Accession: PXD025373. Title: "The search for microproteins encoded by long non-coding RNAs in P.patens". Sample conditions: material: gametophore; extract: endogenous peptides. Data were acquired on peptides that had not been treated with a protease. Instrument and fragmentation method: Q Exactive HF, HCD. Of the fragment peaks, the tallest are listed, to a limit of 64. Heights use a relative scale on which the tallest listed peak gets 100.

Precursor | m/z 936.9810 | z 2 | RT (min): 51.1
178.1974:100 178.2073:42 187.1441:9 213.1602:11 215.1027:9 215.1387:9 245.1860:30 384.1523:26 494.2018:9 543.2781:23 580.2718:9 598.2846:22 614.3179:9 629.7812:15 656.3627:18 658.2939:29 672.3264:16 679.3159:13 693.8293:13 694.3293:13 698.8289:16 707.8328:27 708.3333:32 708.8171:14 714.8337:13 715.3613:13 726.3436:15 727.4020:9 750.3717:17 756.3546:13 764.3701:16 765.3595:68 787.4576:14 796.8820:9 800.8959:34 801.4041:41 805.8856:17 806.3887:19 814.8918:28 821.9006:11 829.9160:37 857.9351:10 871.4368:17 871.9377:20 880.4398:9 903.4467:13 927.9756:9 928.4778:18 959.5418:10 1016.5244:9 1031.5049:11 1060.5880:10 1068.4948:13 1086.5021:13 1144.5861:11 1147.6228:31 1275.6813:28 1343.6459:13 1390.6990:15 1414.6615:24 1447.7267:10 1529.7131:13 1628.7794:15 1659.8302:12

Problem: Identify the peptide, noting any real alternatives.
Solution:
* LTGPGGDGASTTAKEADVLL (prob. 99%)

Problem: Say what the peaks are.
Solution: 187.14 = a2 | 213.16 = int(VL) | 215.10 = int(DV) | 215.14 = b2 | 245.19 = y2 | 384.15 = int(PGGDG) | 580.27 = b7-H2O | 598.28 = b7 | 672.33 = b15^2 | 708.33 = b9-H2O | 715.36 = y15-H2O^2 | 726.34 = b9 | 756.35 = b17-H2O^2 | 765.36 = b17^2 | 787.46 = y7 | 801.40 = y17^2 | 805.89 = b18-H2O^2 | 806.39 = b18-H2O^2 isotope | 814.89 = b18^2 | 829.92 = y18^2 | 871.44 = b19^2 | 871.94 = b19^2 isotope | 880.44 = y19^2 | 927.98 = prec-H2O^2 | 928.48 = prec-NH3^2 | 959.54 = y9 | 1060.59 = y10 | 1068.49 = b13-H2O | 1086.50 = b13 | 1147.62 = y11 | 1275.68 = y13 | 1343.65 = b15 | 1390.70 = y14 | 1447.73 = y15 | 1529.71 = b17 | 1628.78 = b18